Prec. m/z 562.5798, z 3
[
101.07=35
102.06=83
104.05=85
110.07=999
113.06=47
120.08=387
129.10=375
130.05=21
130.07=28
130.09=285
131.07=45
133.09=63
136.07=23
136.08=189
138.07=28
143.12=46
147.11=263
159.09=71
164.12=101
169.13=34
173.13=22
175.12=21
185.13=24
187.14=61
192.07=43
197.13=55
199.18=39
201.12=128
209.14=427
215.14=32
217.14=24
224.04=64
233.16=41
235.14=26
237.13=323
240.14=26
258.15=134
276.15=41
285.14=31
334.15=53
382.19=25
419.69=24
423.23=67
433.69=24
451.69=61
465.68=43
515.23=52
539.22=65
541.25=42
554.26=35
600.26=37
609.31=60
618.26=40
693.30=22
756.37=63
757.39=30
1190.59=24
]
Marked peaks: 147.11 [y1 +K] | 276.15 [y2 +E] | 423.23 [y3 +F] | 609.31 [y4 +W] | 756.37 [y5 +F] | 237.13 [b2 +HV] | 515.23 [b4 +YD] | 465.68 [b7++ +MM(ox)H] | 539.22 [b8++ +F] | 129.10 [y1-H2O] | 130.09 [y1-NH3] | 258.15 [y2-H2O] | 382.19 [b3-H2O] | 209.14 [a2] | 541.25 [prec-CH4SO+++] | 285.14 [internal HF] | 334.15 [internal FW] | 102.06 [imm E] | 104.05 [imm M] | 110.07 [imm H] | 120.08 [imm F] | 136.08 [imm Y] | 159.09 [imm W]
Possible identities:
#1 HVYDMM(ox)HFWFEK	toss-up
#2 HVYDM(ox)MHFWFEK	toss-up
Protein: Trehalose-6-phosphate hydrolase (treA, P39795)
Protein positions: 184-195
Precursor neutral mass: 1684.718 Da

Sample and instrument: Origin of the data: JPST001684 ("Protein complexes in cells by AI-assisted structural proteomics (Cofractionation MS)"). This sample is of Bacillus subtilis subsp. subtilis str. 168 origin. Recorded for this sample: strain: 168. Digestion of the proteins employed trypsin. For these measurements the instrument was Q Exactive.